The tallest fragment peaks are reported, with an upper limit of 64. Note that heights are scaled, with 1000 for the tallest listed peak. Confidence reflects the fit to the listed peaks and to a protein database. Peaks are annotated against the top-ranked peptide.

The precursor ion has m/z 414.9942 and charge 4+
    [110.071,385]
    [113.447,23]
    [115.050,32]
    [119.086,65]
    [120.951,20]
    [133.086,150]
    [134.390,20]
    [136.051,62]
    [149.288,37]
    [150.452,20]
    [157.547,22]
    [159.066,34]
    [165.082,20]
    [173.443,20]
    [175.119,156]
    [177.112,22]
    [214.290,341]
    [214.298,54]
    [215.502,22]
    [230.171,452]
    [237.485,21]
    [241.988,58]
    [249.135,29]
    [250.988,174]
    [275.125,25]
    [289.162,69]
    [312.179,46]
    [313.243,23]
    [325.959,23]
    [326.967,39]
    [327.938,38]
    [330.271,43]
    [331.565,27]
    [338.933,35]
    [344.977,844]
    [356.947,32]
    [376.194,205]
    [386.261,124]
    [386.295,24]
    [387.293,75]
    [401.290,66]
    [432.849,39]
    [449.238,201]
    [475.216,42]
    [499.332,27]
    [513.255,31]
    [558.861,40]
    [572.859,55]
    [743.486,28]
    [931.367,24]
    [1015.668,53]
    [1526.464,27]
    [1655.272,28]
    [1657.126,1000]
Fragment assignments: 175.119 is y1 +R; 289.162 is y3 +GG; 376.194 is y4 +S; 513.255 is y5 +H; 115.050 is b2 +GG; 1015.668 is b6; 572.859 is b7^2 +E; 499.332 is b6-H2O^2; 110.071 is imm. H; 230.171 is whole tag
Peptide call: GGK[+229.1629]K[+229.1629]VSEHSGGR
Certainty: probable, 90%
Next best: none
Modifications: a TMT 6/10/11-plex tag on K3 and a TMT 6/10/11-plex tag on K4
Molecular formula: C64[13C]8H123N21[15N]2O21
Calculated mass: 1655.9473 Da
Mass error: +0.2 ppm
Backbone bonds with an ion: 6 of 11
Order taken from the database: K3-S6

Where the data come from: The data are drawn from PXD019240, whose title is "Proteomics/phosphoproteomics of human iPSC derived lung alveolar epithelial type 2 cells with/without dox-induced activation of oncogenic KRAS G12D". In terms of species, the sample is from Homo sapiens. Recorded for this sample: strain: iPSC line with NKX2-1 GFP and SFTPC tdTomato reporters; material: iPSC-derived alveolar epithelial type 2 cells; genotype: doxycycline-inducible KRAS G12D in AAVS1; extract: whole proteome; tmt mix: doxycycline vs vehicle. Digestion was done with trypsin. Run on Q Exactive HF-X. Charge deconvolution was applied to those fragments whose charge was readable.